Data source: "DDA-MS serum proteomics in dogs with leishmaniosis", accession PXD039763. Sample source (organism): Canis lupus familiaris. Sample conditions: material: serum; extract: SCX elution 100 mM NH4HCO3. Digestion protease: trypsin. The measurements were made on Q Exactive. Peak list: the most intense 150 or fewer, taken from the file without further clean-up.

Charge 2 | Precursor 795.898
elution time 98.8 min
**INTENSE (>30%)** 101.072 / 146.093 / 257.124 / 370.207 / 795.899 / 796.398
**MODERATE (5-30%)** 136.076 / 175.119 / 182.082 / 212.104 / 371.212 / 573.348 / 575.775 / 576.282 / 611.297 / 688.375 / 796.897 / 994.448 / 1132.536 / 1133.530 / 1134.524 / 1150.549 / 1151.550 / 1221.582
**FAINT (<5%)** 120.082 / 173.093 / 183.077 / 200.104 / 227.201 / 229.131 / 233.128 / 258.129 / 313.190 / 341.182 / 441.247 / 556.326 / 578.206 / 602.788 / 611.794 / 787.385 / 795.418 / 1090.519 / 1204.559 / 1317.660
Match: (+57.02)-AQLAPYSDDLRER (prob. 70%) or something unlisted (prob. 30%)
Measured neutral mass: 1589.781 Da
Fragment matches:
mz,ion
175.12,y1
573.35,y4
688.38,y5
1150.55,y9
575.78,y9++
1221.58,y10
611.30,y10++
257.12,b2
370.21,b3
441.25,b4
556.33,y4-NH3
1132.54,y9-H2O
1133.53,y9-NH3
1204.56,y10-NH3
602.79,y10-NH3++
1317.66,y11-NH3
101.07,a1
229.13,a2
787.39,precursor-NH3++
795.90,precursor++
313.19,internal QLA
578.21,internal PYSDD
136.08,Imm-Y
258.13,b2 M+1
371.21,b3 M+1
576.28,y9++ M+1
611.79,y10++ M+1
796.40,precursor++ M+1
796.90,precursor++ M+2
1134.52,y9-NH3 M+1
1151.55,y9 M+1